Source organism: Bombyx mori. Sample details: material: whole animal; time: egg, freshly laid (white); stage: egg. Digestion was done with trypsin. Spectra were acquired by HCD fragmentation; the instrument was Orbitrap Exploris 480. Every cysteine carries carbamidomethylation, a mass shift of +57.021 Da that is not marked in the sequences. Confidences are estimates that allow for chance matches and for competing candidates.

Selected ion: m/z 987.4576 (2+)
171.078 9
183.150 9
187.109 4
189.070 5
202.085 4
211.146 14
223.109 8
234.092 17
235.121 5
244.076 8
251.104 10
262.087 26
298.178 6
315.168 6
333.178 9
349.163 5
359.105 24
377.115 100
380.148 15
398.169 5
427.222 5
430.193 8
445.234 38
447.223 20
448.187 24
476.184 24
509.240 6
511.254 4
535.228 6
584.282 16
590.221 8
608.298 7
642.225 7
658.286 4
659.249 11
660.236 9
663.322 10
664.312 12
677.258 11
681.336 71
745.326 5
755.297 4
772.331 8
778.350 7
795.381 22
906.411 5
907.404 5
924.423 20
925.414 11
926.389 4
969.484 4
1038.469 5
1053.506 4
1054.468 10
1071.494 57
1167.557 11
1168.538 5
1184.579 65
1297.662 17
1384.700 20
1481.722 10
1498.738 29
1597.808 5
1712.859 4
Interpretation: CTDVNSIIFENPHNGEK
Est. probability: 99%
PTMs: only the fixed ones
Formula: C83H128N24O30S
Monoisotopic mass: 1972.8949 Da
Precursor mass error: +2.9 ppm
Share of listed intensity explained: 77%
Backbone bonds with an ion: 13 of 16
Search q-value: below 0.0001
Source protein: Apolipophorin protein (I, G1UIS8)
Position in protein: 270-286
Precursor neutral mass: 1972.901 Da
Labelled peaks: 333.18 = y3, 447.22 = y4, 584.28 = y5, 681.34 = y6, 795.38 = y7, 924.42 = y8, 1071.49 = y9, 1184.58 = y10, 1297.66 = y11, 1384.70 = y12, 1498.74 = y13, 1597.81 = y14, 262.09 = b2, 377.12 = b3, 476.18 = b4, 677.26 = b6, 315.17 = y3-H2O, 430.19 = y4-NH3, 663.32 = y6-H2O, 664.31 = y6-NH3, 778.35 = y7-NH3, 906.41 = y8-H2O, 907.40 = y8-NH3, 1054.47 = y9-NH3, 1167.56 = y10-NH3, 1481.72 = y13-NH3, 244.08 = b2-H2O, 359.11 = b3-H2O, 659.25 = b6-H2O, 660.24 = b6-NH3, 772.33 = b7-H2O, 234.09 = a2, 448.19 = a4, 202.09 = int. NS, 235.12 = int. PH, 349.16 = int. NPH, 535.23 = int. PHNGE